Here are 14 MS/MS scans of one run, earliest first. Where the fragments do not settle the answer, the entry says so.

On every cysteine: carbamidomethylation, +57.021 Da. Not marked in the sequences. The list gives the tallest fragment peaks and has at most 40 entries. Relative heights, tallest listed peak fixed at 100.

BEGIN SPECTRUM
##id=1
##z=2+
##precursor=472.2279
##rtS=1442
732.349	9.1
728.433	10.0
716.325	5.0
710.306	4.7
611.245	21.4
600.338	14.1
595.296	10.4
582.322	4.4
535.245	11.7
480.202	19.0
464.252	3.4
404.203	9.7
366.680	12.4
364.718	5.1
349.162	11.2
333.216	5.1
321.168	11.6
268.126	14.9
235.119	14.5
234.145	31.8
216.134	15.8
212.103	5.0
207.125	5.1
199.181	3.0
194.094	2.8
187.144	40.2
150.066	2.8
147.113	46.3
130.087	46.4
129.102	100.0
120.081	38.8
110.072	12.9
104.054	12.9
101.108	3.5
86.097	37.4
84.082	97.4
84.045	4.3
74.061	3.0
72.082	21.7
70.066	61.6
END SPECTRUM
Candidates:
#1 TQEDHVSK - speculative, 30%
#2 something unlisted - fair, 70%
Peak annotations:
- V immonium, 72.082
- a_1, 74.061
- E-H2O immonium, 84.045
- K-NH3 immonium, 84.082
- K immonium, 101.108
- H immonium, 110.072
- y_1-H2O, 129.102
- y_1-NH3, 130.087
- y_1, 147.113
- b_2-H2O, 212.103
- y_2-H2O, 216.134
- y_2, 234.145
- y_3, 333.216
- y_6-NH3^2, 349.162
- b_5, 611.245
- b_6, 710.306

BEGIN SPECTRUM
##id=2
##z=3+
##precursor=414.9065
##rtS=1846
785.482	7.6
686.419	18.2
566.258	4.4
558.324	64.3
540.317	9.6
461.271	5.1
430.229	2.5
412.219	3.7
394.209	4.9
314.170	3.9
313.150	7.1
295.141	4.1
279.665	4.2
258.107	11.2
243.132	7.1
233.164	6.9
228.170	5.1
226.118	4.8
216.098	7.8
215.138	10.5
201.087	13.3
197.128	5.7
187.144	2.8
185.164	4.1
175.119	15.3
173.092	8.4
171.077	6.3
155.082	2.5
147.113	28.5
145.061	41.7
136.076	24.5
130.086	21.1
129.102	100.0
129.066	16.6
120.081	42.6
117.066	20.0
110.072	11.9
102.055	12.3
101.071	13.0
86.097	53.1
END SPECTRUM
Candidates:
#1 KKAEVENTPVK - speculative, 25%
#2 something unlisted - fair, 75%
Peak annotations:
- E immonium, 102.055
- b_2^2, 129.102
- y_1-NH3, 130.086
- y_1, 147.113
- y_2-H2O, 228.170
- y_5^2, 279.665
- internal NTP-H2O, 295.141
- internal NTP, 313.150
- internal NTPV, 412.219
- y_5-H2O, 540.317
- y_5, 558.324

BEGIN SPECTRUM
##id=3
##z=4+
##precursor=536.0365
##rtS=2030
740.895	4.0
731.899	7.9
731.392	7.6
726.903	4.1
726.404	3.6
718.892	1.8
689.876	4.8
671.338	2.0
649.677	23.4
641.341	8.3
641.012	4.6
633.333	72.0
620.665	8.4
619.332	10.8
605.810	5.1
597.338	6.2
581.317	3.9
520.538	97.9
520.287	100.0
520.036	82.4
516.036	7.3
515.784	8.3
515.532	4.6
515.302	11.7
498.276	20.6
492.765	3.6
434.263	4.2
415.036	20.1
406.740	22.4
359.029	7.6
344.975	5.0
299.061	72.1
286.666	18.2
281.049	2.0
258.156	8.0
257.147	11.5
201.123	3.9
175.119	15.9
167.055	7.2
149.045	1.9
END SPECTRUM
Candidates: unidentified

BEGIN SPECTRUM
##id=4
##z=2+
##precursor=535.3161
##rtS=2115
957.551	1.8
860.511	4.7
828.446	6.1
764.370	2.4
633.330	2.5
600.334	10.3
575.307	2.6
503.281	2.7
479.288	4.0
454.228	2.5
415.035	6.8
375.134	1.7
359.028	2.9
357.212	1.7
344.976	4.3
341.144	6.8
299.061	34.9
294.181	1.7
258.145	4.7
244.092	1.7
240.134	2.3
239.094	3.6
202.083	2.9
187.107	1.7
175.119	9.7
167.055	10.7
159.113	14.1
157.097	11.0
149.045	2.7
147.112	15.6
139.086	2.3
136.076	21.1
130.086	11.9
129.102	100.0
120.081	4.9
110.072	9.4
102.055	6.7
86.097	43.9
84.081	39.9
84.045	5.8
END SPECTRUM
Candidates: none found

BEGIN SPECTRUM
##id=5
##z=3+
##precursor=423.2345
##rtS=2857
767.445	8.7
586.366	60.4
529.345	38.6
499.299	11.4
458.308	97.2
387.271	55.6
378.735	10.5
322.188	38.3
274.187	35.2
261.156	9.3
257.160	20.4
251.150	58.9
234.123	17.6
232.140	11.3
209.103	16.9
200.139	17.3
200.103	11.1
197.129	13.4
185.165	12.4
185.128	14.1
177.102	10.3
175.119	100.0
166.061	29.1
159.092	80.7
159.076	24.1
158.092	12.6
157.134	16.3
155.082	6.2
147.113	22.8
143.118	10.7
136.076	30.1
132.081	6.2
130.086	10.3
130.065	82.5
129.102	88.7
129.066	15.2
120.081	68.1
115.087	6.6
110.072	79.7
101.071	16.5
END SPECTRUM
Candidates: no reliable match

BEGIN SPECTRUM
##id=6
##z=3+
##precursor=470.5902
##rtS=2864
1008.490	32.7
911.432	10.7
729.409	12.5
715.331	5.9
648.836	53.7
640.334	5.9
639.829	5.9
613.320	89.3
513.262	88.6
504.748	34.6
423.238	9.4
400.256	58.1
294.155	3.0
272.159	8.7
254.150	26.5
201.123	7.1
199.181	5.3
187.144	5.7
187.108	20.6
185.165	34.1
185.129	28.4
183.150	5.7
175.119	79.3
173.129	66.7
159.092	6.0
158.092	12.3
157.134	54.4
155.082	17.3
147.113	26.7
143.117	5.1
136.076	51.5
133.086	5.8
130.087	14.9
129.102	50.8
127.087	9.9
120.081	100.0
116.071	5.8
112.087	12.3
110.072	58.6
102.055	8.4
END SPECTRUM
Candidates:
#1 LASIPGRYETFR - firm, 98%
Peak annotations:
- E immonium, 102.055
- R-NH3 immonium, 112.087
- F immonium, 120.081
- internal PG-CO, 127.087
- Y immonium, 136.076
- internal PG, 155.082
- a_2, 157.134
- y_1-NH3, 158.092
- internal SI-CO, 173.129
- y_1, 175.119
- b_2, 185.129
- internal SI, 201.123
- b_3-H2O, 254.150
- b_3, 272.159
- y_3, 423.238
- y_8-NH3^2, 504.748
- y_8^2, 513.262
- y_10^2, 613.320
- y_11-H2O^2, 639.829
- y_11-NH3^2, 640.334
- y_11^2, 648.836
- y_5, 715.331
- y_7-NH3, 911.432
- y_8-NH3, 1008.490

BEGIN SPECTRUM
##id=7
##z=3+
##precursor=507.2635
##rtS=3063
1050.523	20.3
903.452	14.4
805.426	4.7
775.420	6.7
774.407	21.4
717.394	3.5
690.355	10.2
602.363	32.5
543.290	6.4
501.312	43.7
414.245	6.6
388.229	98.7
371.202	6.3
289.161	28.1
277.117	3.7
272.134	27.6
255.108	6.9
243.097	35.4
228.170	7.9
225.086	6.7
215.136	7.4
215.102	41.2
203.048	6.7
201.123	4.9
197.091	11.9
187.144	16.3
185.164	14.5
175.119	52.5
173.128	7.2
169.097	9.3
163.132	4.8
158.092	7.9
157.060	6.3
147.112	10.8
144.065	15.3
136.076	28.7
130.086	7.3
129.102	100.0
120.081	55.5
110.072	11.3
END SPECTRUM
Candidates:
#1 KWNREVFGDVNR - tentative, 60%
#2 something unlisted - tentative, 40%
Peak annotations:
- F immonium, 120.081
- b_2^2, 158.092
- y_1, 175.119
- y_2-NH3, 272.134
- y_2, 289.161
- y_3-NH3, 371.202
- y_3, 388.229

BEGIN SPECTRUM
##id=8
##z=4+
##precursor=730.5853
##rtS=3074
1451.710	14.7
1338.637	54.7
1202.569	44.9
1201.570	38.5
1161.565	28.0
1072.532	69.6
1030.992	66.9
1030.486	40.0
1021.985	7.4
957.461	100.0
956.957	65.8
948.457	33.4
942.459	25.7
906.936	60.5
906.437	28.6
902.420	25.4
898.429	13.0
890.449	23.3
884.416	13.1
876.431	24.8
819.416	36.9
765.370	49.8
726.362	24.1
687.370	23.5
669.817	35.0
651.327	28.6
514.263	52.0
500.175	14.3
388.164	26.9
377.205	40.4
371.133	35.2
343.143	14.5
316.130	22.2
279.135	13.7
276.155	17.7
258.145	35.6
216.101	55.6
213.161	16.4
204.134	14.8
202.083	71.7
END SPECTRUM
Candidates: unassigned

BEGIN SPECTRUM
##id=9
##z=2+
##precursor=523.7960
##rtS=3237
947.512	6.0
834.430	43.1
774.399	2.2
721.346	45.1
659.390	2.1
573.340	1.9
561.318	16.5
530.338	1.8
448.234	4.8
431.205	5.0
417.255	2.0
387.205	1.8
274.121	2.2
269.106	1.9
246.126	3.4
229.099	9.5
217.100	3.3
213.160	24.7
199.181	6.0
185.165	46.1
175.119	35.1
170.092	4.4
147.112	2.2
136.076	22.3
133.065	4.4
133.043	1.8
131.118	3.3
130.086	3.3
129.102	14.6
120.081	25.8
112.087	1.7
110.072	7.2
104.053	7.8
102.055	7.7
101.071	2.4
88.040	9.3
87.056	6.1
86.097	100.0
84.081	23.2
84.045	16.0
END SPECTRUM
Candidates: unknown

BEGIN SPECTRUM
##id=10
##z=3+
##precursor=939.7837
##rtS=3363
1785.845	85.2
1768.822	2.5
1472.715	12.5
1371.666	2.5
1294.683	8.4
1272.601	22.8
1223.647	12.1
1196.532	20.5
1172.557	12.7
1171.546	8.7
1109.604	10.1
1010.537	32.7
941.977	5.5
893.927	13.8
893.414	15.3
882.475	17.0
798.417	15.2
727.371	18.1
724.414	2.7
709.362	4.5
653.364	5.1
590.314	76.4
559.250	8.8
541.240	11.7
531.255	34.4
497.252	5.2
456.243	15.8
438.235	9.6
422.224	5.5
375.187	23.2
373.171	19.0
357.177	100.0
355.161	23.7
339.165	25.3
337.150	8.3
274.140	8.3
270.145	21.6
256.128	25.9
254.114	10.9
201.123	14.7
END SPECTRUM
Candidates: unassigned

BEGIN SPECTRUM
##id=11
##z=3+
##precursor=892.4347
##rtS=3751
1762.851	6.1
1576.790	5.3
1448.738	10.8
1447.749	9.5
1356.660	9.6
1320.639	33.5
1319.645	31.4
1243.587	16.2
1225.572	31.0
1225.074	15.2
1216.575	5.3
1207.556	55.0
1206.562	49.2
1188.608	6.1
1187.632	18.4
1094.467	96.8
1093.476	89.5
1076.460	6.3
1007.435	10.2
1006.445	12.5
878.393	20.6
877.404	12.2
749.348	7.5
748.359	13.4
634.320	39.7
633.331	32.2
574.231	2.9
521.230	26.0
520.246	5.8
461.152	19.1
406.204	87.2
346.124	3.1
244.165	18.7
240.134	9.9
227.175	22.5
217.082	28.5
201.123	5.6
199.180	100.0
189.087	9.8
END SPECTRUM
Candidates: not identified

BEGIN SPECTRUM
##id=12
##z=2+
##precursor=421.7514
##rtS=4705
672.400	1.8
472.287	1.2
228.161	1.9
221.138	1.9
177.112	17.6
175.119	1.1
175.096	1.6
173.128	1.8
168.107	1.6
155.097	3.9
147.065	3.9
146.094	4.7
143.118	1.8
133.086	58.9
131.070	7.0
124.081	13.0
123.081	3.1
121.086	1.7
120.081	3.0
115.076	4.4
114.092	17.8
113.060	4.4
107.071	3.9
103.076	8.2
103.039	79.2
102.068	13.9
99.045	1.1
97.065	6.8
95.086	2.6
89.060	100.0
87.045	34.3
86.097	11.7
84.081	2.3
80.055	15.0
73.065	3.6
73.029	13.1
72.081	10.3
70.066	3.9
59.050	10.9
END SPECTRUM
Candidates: unidentified

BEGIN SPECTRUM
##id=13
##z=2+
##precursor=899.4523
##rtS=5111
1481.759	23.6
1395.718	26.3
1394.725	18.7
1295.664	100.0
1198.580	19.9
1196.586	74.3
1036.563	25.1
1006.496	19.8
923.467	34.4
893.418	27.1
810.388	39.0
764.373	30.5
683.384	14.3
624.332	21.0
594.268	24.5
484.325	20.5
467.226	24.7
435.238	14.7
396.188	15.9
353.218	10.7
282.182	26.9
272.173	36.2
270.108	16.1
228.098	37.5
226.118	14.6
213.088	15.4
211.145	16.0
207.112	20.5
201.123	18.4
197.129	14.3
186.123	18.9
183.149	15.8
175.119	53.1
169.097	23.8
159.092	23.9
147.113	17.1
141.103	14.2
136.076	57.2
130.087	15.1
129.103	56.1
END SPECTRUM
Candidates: no peptide assigned

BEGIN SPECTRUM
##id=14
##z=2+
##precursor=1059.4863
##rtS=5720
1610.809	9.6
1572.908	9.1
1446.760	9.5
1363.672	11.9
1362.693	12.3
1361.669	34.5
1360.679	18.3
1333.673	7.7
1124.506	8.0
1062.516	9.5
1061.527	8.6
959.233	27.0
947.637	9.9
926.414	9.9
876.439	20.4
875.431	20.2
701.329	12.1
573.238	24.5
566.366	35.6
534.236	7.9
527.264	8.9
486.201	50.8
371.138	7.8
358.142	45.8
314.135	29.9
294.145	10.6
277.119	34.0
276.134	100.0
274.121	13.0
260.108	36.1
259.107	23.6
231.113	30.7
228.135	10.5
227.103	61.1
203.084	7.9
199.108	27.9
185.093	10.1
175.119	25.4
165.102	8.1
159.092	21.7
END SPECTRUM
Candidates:
#1 AMAANLEALGYSPEMQFQF - fair, 80%
#2 something unlisted - speculative, 20%
Peak annotations:
- b_2, 203.084
- b_3, 274.121
- y_2-H2O, 276.134
- y_2-NH3, 277.119
- y_2, 294.145
- b_7, 701.329
- y_7, 926.414

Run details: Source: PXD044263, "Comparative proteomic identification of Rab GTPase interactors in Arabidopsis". organism=Arabidopsis thaliana. The sample: strain: Col-0; material: roots; treatment: naphthyl acetic acid; dose: 5 µM; time: 3 days after treatment (17 days growth); medium: 0.3x Murashige and Skoog, 1% sucrose, liquid; extract: anti-GFP co-immunoprecipitation of crosslinked microsomes. For digestion, trypsin was used. What were the spectra measured on? Q Exactive.